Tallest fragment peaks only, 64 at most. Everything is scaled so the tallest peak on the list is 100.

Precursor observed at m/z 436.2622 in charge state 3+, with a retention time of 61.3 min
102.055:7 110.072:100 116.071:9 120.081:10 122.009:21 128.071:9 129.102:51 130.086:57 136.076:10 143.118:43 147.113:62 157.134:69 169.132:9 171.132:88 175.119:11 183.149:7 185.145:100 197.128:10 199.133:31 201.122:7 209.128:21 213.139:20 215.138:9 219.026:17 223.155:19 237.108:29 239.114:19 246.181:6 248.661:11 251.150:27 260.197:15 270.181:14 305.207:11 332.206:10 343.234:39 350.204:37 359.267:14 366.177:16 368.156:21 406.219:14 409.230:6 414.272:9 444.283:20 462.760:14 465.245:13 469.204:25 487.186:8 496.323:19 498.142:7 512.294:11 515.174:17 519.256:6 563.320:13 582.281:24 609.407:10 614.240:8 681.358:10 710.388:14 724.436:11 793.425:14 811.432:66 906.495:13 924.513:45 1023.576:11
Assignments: 147.113 y(1) +K, 246.181 y(2) +V, 343.234 y(3) +P, 444.283 y(4) +T, 710.388 y(6) +EH, 811.432 y(7) +T, 406.219 y(7)++, 924.513 y(8) +I, 462.760 y(8)++, 1023.576 y(9) +V, 512.294 y(9)++, 129.102 y(1)-H2O, 130.086 y(1)-NH3, 793.425 y(7)-H2O, 906.495 y(8)-H2O, 157.134 a(2), 270.181 AVV internal, 368.156 TEH internal, 469.204 TEHT internal, 102.055 Imm-E, 110.072 Imm-H
Call: LAVVITEHTPVK
Confidence: 99%
Theoretical neutral mass: 1305.7656 Da | Precursor mass error: -0.7 ppm | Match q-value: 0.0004 | Protein's organism: Campylobacter jejuni | Measured neutral mass: 1305.765 Da

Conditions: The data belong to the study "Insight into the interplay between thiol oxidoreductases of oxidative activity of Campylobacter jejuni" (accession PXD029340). Sample from Campylobacter jejuni subsp. jejuni 81116. Sample details: strain: 81116; genome: CP000814; material: cells; extract: periplasmic proteins (osmotic shock, TCA precipitation); medium: BHI with 5% fetal bovine serum; time: 16-18 h; setting: microaerobic, 37 °C. Proteins were digested with trypsin. Recorded on Q Exactive.